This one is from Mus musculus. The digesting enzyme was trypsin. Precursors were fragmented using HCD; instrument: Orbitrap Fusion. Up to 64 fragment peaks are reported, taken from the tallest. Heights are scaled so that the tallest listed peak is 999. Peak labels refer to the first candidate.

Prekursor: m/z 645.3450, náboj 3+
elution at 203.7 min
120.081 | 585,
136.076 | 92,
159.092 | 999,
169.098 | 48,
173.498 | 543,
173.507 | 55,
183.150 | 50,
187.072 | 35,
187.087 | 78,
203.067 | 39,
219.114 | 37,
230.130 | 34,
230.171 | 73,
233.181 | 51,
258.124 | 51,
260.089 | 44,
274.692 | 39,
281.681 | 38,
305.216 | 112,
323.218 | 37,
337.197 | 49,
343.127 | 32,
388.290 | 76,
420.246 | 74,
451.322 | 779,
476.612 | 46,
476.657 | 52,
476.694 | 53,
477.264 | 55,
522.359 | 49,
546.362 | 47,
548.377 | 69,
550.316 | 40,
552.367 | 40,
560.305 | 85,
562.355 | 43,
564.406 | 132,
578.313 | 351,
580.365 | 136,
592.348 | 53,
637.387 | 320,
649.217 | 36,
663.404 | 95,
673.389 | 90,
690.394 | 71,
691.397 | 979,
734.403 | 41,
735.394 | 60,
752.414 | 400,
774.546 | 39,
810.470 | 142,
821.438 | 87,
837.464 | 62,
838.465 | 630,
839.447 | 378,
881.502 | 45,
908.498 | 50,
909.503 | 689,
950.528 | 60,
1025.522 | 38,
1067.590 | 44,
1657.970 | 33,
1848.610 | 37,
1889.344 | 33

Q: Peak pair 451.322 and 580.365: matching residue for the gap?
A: A residue mass of 129.043, that of glutamate (E), matches the observed gap of 129.043.

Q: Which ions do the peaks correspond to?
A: 451.322 y1 +K(tmtpro) | 580.365 y2 +E | 637.387 y3 +G | 752.414 y4 +N(deam) | 839.447 y5 +S | 1025.522 y6 +W | 420.246 b1 +(tmtpro)-D | 477.264 b2 +G | 578.313 b3 +T | 691.397 b4 +L | 838.465 b5 +F | 909.503 b6 +A | 562.355 y2-H2O | 281.681 y2-H2O++ | 734.403 y4-H2O | 735.394 y4-NH3 | 821.438 y5-H2O | 560.305 b3-H2O | 673.389 b4-H2O | 550.316 a3 | 663.404 a4 | 810.470 a5 | 187.072 GE internal | 203.067 SN(deam) internal | 219.114 FA internal | 230.130 AW-CO internal | 258.124 AW internal | 260.089 SN(deam)G internal | 120.081 F immonium | 159.092 W immonium | 305.216 cleaved tag

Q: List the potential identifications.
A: (tmtpro)-DGTLFAWSN(deam)GEK(tmtpro) [99%]

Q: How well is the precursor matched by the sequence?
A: That is an error of +2.8 ppm, since the calculated m/z is 645.3432.

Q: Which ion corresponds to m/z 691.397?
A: m/z 691.397 is due to b4, that is, the first 4 residues (DGTL), charge 1+.